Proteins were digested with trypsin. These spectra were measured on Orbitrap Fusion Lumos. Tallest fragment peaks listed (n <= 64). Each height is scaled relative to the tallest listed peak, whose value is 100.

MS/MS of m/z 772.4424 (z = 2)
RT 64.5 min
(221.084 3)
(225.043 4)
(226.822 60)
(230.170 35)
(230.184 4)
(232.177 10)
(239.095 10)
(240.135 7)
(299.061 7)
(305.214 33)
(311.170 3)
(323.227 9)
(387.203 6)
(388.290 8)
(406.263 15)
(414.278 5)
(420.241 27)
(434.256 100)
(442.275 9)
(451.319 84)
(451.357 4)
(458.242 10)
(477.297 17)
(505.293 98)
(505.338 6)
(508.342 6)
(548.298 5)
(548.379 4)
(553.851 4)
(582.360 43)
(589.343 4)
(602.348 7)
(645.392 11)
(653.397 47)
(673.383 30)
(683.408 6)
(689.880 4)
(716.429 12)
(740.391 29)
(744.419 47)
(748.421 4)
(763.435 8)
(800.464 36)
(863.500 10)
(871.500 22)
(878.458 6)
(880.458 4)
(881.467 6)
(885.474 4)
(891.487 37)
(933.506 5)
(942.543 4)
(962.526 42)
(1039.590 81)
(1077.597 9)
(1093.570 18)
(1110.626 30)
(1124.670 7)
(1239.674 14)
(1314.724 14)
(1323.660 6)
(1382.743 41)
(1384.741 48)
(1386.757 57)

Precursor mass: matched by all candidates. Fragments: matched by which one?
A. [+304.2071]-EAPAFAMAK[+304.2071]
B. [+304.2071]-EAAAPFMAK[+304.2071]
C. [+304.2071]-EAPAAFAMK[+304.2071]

The answer is [+304.2071]-EAPAAFAMK[+304.2071], option C. Per candidate, the matched b and y ions number 12 for A, 10 for B and 16 for C.

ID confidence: high
Peak annotations:
240.135  int(APA)
305.214  whole tag
311.170  int(APAA)
387.203  int(PAAF)
406.263  a1
434.256  b1
451.319  y1
458.242  int(PAAFA)
477.297  a2
505.293  b2
582.360  y2
602.348  b3
645.392  a4
653.397  y3
673.383  b4
716.429  a5
744.419  b5
763.435  prec-18^2
800.464  y4
871.500  y5
891.487  b6
942.543  y6
962.526  b7
1039.590  y7
1093.570  b8
1110.626  y8